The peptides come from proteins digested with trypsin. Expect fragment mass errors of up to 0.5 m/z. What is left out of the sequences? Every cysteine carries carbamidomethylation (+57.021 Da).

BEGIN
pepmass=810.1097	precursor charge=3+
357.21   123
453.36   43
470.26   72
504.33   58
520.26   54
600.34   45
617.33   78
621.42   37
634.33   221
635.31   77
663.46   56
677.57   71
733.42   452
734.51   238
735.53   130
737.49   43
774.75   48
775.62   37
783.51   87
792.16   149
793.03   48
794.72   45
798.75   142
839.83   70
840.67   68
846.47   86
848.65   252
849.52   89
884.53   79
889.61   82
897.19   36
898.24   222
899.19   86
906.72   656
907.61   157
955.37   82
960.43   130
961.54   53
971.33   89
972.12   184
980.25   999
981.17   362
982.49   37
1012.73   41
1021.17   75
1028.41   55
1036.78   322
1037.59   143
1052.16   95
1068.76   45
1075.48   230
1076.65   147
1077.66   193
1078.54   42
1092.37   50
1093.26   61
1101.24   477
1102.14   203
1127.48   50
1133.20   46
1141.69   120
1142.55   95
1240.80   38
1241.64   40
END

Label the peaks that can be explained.
y_4 at 520.26 | y_5 +N at 634.33 | y_6 +V at 733.42 | y_7 +L at 846.47 | y_8 +N at 960.43 | y_9 +D at 1075.48 | y_16^2 at 906.72 | y_17^2 +F at 980.25 | y_18^2 +I at 1036.78 | y_19^2 +E at 1101.24 | b_3 +LNE at 357.21 | b_4 +I at 470.26 | b_10 at 1127.48 | b_11 +L at 1240.80 | b_12^2 +I at 677.57 | b_14^2 +DN at 792.16 | b_15^2 +L at 848.65 | b_16^2 +V at 898.24 | b_17^2 +N at 955.37 | b_20^2 +MLE at 1141.69 | b_5-17 at 600.34 | y_5 M+1 at 635.31 | y_6 M+1 at 734.51 | y_8 M+1 at 961.54 | y_9 M+1 at 1076.65

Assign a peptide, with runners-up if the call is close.
  LNEIFPVKGELIDNLVNMLEK (99%)